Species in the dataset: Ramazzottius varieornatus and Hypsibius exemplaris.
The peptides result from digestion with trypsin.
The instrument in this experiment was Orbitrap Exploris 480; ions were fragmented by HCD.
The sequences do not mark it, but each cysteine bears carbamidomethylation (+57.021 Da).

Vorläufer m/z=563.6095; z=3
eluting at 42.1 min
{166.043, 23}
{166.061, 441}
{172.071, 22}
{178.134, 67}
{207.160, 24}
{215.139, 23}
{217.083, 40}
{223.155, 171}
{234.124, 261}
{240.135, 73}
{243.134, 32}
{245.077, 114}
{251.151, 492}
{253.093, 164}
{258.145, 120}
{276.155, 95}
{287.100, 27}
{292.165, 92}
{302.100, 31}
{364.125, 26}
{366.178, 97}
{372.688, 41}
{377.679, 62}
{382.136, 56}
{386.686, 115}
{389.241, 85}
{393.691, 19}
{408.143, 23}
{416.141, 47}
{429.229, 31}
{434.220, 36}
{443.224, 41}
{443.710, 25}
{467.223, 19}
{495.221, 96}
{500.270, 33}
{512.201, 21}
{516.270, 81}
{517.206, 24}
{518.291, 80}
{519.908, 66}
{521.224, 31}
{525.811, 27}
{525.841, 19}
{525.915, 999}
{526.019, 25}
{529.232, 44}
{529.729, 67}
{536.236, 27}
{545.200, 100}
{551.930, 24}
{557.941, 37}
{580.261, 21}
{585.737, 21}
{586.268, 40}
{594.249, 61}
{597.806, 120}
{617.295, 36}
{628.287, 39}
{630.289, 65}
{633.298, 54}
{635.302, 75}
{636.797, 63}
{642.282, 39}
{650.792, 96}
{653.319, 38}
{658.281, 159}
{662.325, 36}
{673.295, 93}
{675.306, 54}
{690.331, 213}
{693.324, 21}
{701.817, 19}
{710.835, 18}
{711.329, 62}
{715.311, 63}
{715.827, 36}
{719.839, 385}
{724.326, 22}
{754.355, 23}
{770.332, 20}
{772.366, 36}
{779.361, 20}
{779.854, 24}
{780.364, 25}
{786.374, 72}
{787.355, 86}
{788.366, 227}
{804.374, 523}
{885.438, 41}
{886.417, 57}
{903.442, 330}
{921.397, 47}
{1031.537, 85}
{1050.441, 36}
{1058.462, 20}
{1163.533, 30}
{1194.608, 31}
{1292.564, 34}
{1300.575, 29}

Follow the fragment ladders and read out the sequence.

Precursor (3+) at m/z 563.6095: neutral mass 1687.807 Da.

y ions in order from the C-terminus, measured from water plus a proton (19.018):
y2 276.155: +257.137 = perhaps E + K, or R + T (order unknown)
y3 389.241: +113.086 = L/I
y4 518.291: +129.050 = E
y5 633.298: +115.007 = D
y6 690.331: +57.033 = G
y7 804.374: +114.043 = N
y8 903.442: +99.068 = V
y9 1031.537: +128.095 = K
y10 1194.608: +163.071 = Y
Subtract the last y ion from the whole peptide (MH+): 494.21 = a stretch of undetermined residues

b ladder (N-terminus first), start = proton (1.007):
b2 251.151: +250.144 = perhaps H + L/I (order unknown)
b3 366.178: +115.027 = D
b4 495.221: +129.043 = E
b5 658.281: +163.060 = Y
b6 786.374: +128.093 = K
b7 885.438: +99.064 = V
b? 1300.575: +415.137 = a stretch of undetermined residues
MH+ minus water minus the last b ion: 370.23 = a stretch of undetermined residues

That gives [250.144 Da]DEYKVNGDEL[257.137 Da]; these steps do not settle the rest. Each L may be isoleucine.

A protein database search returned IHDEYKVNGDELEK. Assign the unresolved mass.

- IH: calculated 250.143, observed 250.144
- EK: calculated 257.138, observed 257.137
The whole peptide comes to 1687.805 Da, against 1687.807 measured.

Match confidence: confident
Assignments: y13+++ at 525.915; y7 at 804.374; b2 at 251.151; y12++ at 719.839; y8 at 903.442; y13++ at 788.366; y6 at 690.331; a2 at 223.155; int HD at 253.093; b5 at 658.281; y2-H2O at 258.145; y10++ at 597.806; int DE at 245.077; int HDEY at 545.200; b3 at 366.178; b4 at 495.221; b11++ at 650.792; y2 at 276.155; y6-NH3 at 673.295; int YK at 292.165; y7-NH3 at 787.355; y3 at 389.241; y9 at 1031.537; y9++ at 516.270; y4 at 518.291; b6 at 786.374; a5 at 630.289; y12-NH3++ at 711.329; y8-NH3 at 886.417; int HDE at 382.136; y5 at 633.298; int NGDE at 416.141; b7++ at 443.224; b7 at 885.438; int DE-CO at 217.083; b10++ at 586.268; b11-NH3++ at 642.282; y11-H2O++ at 653.319; prec-NH3+++ at 557.941; y11++ at 662.325; b7-H2O++ at 434.220; y4-H2O at 500.270; int EL at 243.134; int GDE at 302.100; y10 at 1194.608; b11 at 1300.575; int DEYK at 536.236; int NGD at 287.100; int HDE-H2O at 364.125; y8-NH3++ at 443.710; y13-NH3++ at 779.854; int EL-CO at 215.139; int DEY at 408.143; int NG at 172.071; y13-H2O++ at 779.361; a4 at 467.223; b6++ at 393.691; y12-H2O++ at 710.835